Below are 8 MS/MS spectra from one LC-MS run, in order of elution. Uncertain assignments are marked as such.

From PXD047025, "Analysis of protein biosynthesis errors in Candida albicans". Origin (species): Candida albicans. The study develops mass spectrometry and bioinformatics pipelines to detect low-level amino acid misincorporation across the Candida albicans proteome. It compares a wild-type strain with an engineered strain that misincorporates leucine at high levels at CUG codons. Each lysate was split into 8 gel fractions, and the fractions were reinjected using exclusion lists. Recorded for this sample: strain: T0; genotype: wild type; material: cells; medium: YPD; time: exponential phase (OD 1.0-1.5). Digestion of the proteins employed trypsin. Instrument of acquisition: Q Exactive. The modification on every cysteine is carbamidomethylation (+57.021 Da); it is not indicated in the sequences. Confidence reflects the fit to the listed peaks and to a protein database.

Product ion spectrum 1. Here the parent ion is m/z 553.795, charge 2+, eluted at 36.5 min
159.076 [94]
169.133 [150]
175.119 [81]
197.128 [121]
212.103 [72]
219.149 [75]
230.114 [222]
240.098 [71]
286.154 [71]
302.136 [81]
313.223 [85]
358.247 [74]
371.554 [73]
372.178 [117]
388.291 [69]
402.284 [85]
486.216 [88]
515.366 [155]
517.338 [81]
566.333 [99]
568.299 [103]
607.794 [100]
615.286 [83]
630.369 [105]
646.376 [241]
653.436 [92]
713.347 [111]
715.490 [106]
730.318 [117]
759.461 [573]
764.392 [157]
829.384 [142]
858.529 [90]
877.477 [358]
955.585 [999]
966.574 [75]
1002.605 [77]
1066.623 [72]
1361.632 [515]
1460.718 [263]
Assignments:
764.392: y6
877.477: y7
230.114: b2
212.103: b2-H2O
829.384: b7-H2O
Rank 1: TQLNNEFLK
Reliability: 0.70
Other contenders: n/a
Probable second peptide in the scan: KTKPVVFTTQQPVIEELKK [z=4] - b3 358.247, y3 388.291, y4 517.338, y5 646.376, b6 653.436, y6 759.461, y7 858.529, y8 955.585, b9 1002.605

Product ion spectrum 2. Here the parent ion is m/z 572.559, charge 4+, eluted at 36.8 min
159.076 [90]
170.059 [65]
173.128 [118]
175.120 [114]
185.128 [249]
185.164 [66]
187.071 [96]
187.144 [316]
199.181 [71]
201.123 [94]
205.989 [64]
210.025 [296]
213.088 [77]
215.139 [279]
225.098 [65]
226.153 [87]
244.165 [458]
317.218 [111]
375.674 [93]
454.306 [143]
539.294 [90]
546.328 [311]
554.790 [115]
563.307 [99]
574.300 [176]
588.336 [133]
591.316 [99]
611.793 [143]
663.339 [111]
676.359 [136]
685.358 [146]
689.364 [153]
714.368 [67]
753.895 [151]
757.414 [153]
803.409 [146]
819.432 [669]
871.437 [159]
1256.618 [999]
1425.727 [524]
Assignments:
546.328: y5
819.432: y7
757.414: b6
1256.618: b11
685.358: b12 2+
871.437: b15 2+
714.368: b19 3+
676.359: b12-H2O 2+
Rank 1: KRTEELNGNVDIVCIGDKVK
Reliability: 0.75
Other contenders: n/a

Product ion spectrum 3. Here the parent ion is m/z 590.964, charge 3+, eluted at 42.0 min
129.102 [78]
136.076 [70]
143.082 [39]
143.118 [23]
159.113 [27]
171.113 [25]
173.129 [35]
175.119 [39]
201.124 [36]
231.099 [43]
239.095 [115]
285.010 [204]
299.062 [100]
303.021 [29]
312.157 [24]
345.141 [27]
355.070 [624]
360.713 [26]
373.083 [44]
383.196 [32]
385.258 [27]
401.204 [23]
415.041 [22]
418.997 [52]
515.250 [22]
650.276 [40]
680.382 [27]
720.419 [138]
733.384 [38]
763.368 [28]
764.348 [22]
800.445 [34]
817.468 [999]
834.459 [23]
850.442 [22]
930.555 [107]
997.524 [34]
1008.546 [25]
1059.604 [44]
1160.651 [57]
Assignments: -
Rank 1: no peptide assigned

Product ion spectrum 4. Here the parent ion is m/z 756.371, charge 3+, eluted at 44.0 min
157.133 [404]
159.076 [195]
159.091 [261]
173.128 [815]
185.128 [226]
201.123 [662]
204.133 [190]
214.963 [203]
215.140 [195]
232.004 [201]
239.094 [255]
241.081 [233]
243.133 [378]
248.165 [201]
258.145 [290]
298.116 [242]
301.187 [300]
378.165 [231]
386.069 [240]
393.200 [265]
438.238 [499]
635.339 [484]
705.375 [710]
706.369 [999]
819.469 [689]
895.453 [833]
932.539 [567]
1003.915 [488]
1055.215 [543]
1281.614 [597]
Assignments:
635.339: y6
706.369: y7
819.469: y8
932.539: y9
201.123: b2
258.145: y2-H2O
173.128: a2
Rank 1: SLEEQNEENYVILASGKSEK
Reliability: 0.90
Other contenders: n/a

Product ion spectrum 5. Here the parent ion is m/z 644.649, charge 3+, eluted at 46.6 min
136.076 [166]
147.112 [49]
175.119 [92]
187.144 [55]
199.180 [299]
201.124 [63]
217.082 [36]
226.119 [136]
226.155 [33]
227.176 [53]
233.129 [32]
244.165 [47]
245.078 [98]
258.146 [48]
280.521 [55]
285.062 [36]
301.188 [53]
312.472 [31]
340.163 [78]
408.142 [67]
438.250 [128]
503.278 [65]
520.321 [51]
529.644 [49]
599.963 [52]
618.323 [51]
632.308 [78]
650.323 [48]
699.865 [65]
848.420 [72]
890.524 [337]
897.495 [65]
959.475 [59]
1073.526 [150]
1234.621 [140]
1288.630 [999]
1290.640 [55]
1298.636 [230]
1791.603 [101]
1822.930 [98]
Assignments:
147.112: y1
438.250: y4
959.475: y8
1073.526: y9
1298.636: y11
227.176: b2
199.180: a2
340.163: internal-PQN
408.142: internal-DEY
136.076: Imm-Y
Rank 1: LIDEYPQNFM[+15.9949]NIGPHK
Reliability: 0.85
Other contenders: n/a

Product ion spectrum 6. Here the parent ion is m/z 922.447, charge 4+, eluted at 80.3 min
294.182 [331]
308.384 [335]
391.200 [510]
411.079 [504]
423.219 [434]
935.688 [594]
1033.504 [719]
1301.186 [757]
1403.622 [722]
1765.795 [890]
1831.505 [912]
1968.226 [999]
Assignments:
294.182: y2
423.219: y3
1403.622: y11
391.200: b3
Rank 1: INYIGNSPDPKDLDELEIEKYFQELNEGEFK
Reliability: 0.60
Other contenders: n/a

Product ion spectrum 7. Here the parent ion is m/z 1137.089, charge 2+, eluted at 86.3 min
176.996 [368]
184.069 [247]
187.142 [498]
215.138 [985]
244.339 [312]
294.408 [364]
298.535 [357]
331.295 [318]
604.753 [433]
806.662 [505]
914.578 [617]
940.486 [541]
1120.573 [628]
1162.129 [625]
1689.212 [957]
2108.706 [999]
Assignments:
914.578: y8
215.138: b2
187.142: a2
Rank 1: TIVCGDDEQDIINSLNILLK
Reliability: 0.60
Other contenders: n/a

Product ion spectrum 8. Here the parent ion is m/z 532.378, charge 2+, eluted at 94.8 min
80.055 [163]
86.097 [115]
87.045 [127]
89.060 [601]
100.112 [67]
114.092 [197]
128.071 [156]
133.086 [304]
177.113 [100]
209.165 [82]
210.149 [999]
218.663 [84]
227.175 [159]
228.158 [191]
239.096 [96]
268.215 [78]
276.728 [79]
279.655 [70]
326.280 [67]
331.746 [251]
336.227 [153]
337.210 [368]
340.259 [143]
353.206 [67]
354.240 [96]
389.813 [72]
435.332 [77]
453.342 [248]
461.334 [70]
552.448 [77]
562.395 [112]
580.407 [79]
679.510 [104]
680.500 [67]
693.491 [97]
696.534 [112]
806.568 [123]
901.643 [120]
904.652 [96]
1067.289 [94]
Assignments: -
Rank 1: none found